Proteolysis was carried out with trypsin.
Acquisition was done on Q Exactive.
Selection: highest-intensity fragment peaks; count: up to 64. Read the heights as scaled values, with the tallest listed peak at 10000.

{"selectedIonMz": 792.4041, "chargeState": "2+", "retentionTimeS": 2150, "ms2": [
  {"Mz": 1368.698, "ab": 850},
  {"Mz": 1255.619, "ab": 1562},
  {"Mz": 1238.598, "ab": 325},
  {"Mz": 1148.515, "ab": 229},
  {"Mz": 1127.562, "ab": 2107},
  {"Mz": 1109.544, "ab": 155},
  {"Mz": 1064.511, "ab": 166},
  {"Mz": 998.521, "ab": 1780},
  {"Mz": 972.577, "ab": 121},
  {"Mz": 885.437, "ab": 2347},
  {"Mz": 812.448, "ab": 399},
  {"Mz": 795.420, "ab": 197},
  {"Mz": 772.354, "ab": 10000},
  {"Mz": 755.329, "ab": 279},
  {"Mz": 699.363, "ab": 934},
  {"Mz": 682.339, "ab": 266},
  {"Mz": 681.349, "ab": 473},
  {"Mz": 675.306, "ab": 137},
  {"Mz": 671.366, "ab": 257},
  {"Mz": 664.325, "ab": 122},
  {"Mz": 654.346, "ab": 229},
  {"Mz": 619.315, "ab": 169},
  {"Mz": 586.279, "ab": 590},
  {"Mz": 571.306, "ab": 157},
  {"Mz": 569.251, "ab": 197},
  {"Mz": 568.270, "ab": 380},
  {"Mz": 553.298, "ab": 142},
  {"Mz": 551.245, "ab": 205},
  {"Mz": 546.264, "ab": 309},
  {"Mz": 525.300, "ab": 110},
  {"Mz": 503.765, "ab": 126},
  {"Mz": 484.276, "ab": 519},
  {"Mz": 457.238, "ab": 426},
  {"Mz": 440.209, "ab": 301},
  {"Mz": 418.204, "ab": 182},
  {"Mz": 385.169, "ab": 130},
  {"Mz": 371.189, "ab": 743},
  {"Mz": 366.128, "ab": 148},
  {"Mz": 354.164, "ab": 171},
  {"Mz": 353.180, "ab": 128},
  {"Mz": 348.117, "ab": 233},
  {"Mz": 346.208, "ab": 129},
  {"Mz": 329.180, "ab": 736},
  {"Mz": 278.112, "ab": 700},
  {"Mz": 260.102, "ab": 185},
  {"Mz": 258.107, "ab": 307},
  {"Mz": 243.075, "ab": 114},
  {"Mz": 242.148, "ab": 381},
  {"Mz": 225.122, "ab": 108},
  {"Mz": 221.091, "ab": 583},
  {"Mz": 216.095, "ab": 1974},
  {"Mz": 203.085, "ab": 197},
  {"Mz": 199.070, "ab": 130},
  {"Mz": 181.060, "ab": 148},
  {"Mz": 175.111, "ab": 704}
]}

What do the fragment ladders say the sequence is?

Charge 2+ and m/z 792.4041 put the neutral mass of the precursor at 1582.794 Da.

Stepping through the y ions from the C-terminus, beginning from water plus a proton (19.018):
y(n) 418.204: +399.186 = unidentified residues
y(n) 546.264: +128.060 = Q
y(n) 675.306: +129.042 = E
y(n) 772.354: +97.048 = P
y(n) 885.437: +113.083 = L/I
y(n) 998.521: +113.084 = L/I
y(n) 1127.562: +129.041 = E
y(n) 1255.619: +128.057 = Q
y(n) 1368.698: +113.079 = L/I
From the final y ion to the full peptide (MH+): 215.10 = a gap, perhaps N + T, or Q + S

b series | from N-terminus | start H+ (1.007):
b2 216.095: +215.088 = a gap, perhaps N + T, or Q + S
b3 329.180: +113.085 = L/I
b4 457.238: +128.058 = Q
b5 586.279: +129.041 = E
b6 699.363: +113.084 = L/I
b7 812.448: +113.085 = L/I

The steps fix (215.088 Da)LQELLPEQ(399.186 Da), where a mass stands for residues that they leave open. Any L could be I.

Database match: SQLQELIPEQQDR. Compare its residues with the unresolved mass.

Gap 215.088 -> SQ (215.091)
Gap 399.186 -> QDR (399.187)
Whole peptide: calculated 1582.795 Da, measured 1582.794.

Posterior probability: 0.99
Ions assigned:
  772.354 y6
  885.437 y7
  1127.562 y9
  216.095 b2
  998.521 y8
  1255.619 y10
  699.363 b6
  1368.698 y11
  371.189 LQE internal
  329.180 b3
  586.279 b5
  484.276 LQEL internal
  681.349 b6-H2O
  457.238 b4
  812.448 b7
  242.148 QL internal
  568.270 b5-H2O
  1238.598 y10-NH3
  546.264 y4
  258.107 QE internal
  440.209 b4-NH3
  755.329 y6-NH3
  682.339 b6-NH3
  671.366 a6
  795.420 b7-NH3
  569.251 b5-NH3
  418.204 y3
  619.315 y10-H2O^2+
  1109.544 y9-H2O
  675.306 y5
  199.070 b2-NH3
  353.180 LQE-H2O internal